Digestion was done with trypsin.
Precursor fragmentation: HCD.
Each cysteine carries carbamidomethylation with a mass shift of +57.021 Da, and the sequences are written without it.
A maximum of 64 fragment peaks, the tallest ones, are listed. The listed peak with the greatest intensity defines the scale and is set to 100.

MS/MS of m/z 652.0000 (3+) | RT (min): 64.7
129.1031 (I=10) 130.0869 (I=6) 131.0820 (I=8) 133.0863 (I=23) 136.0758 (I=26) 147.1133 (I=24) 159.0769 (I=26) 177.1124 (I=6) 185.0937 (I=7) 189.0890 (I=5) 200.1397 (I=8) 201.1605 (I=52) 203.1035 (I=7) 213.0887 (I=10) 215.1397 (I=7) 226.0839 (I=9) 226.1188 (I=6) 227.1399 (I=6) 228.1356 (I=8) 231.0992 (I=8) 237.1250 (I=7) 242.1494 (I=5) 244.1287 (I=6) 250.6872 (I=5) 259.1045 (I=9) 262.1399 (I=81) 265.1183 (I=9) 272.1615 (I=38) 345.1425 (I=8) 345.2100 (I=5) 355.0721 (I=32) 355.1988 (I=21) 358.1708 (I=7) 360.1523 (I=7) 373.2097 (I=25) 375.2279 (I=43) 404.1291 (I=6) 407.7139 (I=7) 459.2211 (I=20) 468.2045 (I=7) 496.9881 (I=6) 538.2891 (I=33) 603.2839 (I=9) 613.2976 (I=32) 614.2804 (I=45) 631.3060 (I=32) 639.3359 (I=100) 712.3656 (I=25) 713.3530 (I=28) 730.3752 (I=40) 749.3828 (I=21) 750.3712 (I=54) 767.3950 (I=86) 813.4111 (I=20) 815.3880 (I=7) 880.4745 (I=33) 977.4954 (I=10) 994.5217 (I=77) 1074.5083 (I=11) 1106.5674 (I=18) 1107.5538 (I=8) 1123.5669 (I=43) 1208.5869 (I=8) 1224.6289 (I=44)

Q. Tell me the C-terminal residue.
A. Lysine, i.e. K.

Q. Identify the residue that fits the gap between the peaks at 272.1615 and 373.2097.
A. The gap equals 101.0482 and corresponds to threonine (T), which has a residue mass of 101.0477.

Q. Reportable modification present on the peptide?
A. Nope.

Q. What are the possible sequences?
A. TGLTSGNVTENLQTYIDK (99%)

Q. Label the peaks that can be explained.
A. y1-H2O 129.1031, y1-NH3 130.0869, a2 131.0820, imm(Y) 136.0758, y1 147.1133, b2 159.0769, internal-TS 189.0890, internal-NL-CO 200.1397, internal-TE-CO 203.1035, internal-TE-H2O 213.0887, internal-LT 215.1397, internal-NL 228.1356, internal-TE 231.0992, internal-TY-CO 237.1250, internal-LQ 242.1494, y2-H2O 244.1287, internal-SGN 259.1045, y2 262.1399, internal-TY 265.1183, b3 272.1615, internal-TEN 345.1425, b4-H2O 355.1988, internal-SGNV 358.1708, internal-TSGN 360.1523, b4 373.2097, y3 375.2279, y4 538.2891, b7-H2O 613.2976, b7-NH3 614.2804, b7 631.3060, y5 639.3359, b8-H2O 712.3656, b8-NH3 713.3530, b8 730.3752, y6-H2O 749.3828, y6-NH3 750.3712, y6 767.3950, b9-H2O 813.4111, y7 880.4745, y8-NH3 977.4954, y8 994.5217, b11 1074.5083, y9 1123.5669

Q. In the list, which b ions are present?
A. b2, b3, b4, b7, b8 and b11.

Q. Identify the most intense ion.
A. The signal at m/z 639.3359 corresponds to y5, namely the last 5 residues (TYIDK), charge 1+.

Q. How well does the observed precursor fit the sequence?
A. The error is +4.6 ppm relative to the theoretical m/z of 651.9970.

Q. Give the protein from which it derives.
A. ATPase PAAT (PAAT, Q9H8K7), residues 261 to 278.